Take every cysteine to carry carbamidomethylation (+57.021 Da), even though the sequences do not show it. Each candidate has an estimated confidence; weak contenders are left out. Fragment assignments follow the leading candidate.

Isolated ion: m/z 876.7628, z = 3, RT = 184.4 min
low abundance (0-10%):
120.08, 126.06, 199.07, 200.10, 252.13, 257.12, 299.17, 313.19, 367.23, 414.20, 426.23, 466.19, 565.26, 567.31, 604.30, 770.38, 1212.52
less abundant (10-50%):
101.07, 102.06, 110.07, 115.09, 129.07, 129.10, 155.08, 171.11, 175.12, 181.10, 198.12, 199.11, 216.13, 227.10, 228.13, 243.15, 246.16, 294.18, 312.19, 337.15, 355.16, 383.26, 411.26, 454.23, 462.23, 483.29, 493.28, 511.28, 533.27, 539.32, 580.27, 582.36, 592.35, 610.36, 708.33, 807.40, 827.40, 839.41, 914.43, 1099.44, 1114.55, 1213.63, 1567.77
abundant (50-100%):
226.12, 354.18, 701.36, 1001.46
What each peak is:
m/z 175.12: y_1
m/z 246.16: y_2
m/z 462.23: y_4
m/z 533.27: y_5
m/z 604.30: y_6
m/z 701.36: y_7
m/z 1099.44: y_11
m/z 1212.52: y_12
m/z 129.07: b_2
m/z 200.10: b_3
m/z 511.28: b_6
m/z 610.36: b_7
m/z 770.38: y_8-H3PO4
m/z 827.40: y_9-H3PO4
m/z 414.20: y_9-H3PO4^2
m/z 914.43: y_10-H3PO4
m/z 1001.46: y_11-H3PO4
m/z 1114.55: y_12-H3PO4
m/z 1567.77: y_16-H3PO4
m/z 493.28: b_6-H2O
m/z 592.35: b_7-H2O
m/z 101.07: a_2
m/z 483.29: a_6
m/z 582.36: a_7
m/z 171.11: internal-PT-CO
m/z 181.10: internal-PT-H2O
m/z 198.12: internal-PQ-CO
m/z 199.11: internal-PT
m/z 226.12: internal-PQ
m/z 227.10: internal-PE
m/z 228.13: internal-QV
m/z 257.12: internal-QQ
m/z 294.18: internal-PTL-H2O
m/z 312.19: internal-PTL
m/z 337.15: internal-QPE-H2O
m/z 354.18: internal-PQQ
m/z 355.16: internal-QPE
m/z 411.26: internal-PTLV
m/z 454.23: internal-PEQV
m/z 567.31: internal-PEQVL
m/z 580.27: internal-PQQPE
m/z 708.33: internal-PQQPEQ
m/z 102.06: imm. E
Shortlist:
  GAAPTLVPQQPEQVLSSGS(+79.97)PAASEAR (confidence 99%)
Modifications: phosphorylation on S19; Formula: C108H179N32O42P; Calculated monoisotopic mass: 2627.2592 Da; Matched intensity: 82%; Backbone bonds with an ion: 12 of 25; Source protein: Pro-interleukin-16 (IL16, Q14005); Protein positions: 890-915; Taxon: Homo sapiens; Observed mass: 2627.267 Da; Residues the ladder does not order: G1-A2, P4-L6, P8-V14, S16-S19, S23-E24

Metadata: organism=Homo sapiens. Phosphoproteomics of human multiple myeloma cell lines to study RAS-related signaling. Here two lines, MM.1S and AMO-1, are profiled in three biological replicates each, label-free. Sample details: health: multiple myeloma; strain: MM.1S; extract: phosphopeptide enrichment (Fe3+-IMAC). The protease used was trypsin. Instrument: Q Exactive Plus; fragmentation: HCD.